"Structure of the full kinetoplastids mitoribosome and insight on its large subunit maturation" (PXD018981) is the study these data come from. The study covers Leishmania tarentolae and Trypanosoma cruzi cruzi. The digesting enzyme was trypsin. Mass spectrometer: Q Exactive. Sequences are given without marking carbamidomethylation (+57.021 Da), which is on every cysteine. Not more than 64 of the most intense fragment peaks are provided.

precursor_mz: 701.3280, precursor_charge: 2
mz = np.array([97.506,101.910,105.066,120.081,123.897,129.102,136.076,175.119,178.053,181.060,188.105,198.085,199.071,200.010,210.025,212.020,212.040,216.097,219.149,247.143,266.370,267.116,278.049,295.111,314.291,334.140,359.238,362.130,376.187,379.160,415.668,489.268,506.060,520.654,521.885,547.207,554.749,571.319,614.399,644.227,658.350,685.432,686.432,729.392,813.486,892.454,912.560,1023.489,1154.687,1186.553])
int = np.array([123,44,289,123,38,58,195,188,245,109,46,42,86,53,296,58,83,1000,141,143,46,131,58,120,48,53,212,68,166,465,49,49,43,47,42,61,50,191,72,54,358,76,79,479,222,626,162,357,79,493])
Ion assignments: y1 +R 175.119, y3 +LA 359.238, y5 +PD 571.319, y6 +S 658.350, y7 +A 729.392, y8 +Y 892.454, y9 +M 1023.489, y10 +Y 1186.553, b2 +SQ 216.097, b3 +Y 379.160, b2-H2O 198.085, b2-NH3 199.071, b3-NH3 362.130, a2 188.105, int. YM-CO 267.116, int. YM 295.111, immonium Y 136.076
Matches: {"SQYMYASPDLAR": "99%"}
Elemental formula: C61H92N16O20S
Calculated monoisotopic mass: 1400.6395 Da
Bond coverage: 8 of 11
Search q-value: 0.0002
Residues the ladder does not order: S1-Q2, P8-D9, L10-A11
Probable co-eluting peptide: FVELVQATPLKR/2 at m/z 700.92, with b2 247.143, b3 376.187, b4 489.268, y5 614.399, y6 685.432, y8 912.560, y10 1154.687